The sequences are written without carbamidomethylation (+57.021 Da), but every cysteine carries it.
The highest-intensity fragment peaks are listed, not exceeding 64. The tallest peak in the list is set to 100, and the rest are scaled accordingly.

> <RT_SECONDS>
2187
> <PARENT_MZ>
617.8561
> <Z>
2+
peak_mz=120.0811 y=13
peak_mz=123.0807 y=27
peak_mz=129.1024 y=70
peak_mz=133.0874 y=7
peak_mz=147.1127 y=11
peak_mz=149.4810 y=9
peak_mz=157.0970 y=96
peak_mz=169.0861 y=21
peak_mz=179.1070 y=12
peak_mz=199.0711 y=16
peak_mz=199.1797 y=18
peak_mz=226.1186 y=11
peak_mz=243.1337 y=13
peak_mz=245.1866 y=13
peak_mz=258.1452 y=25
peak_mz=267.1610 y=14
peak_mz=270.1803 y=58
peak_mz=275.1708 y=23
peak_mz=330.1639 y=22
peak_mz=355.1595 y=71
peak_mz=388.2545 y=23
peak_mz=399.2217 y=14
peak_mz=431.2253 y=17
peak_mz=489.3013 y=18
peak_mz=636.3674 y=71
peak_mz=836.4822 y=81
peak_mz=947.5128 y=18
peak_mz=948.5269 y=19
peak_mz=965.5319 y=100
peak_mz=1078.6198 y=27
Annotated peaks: [(147.1127, "y(1) +K"), (275.1708, "y(2) +Q"), (388.2545, "y(3) +I"), (489.3013, "y(4) +T"), (636.3674, "y(5) +F"), (836.4822, "y(7) +SL"), (965.5319, "y(8) +E"), (1078.6198, "y(9) +I"), (157.0970, "b(1) +[Carbamyl]-L"), (270.1803, "b(2) +I"), (399.2217, "b(3) +E"), (258.1452, "y(2)-NH3"), (947.5128, "y(8)-H2O"), (129.1024, "a(1)"), (243.1337, "int. IE"), (330.1639, "int. IES"), (120.0811, "immonium F")]
Match: [Carbamyl]-LIESLFTIQK
Confidence: confident, 99%
Modified residues: carbamylation on the N-terminus
Monoisotopic mass: 1233.6969 Da
Mass error: +0.6 ppm
Protein: General transcription factor 3C polypeptide 1 (GTF3C1, Q12789)
Location: 630-639
Neutral mass: 1233.698 Da
Order not shown by the fragments: S4-L5

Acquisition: Species of origin: Homo sapiens. Experimental condition: run type: fraction series; strain: HEK293; material: cells; fraction: 04. Cleavage enzyme: trypsin. Fragmentation mode: HCD.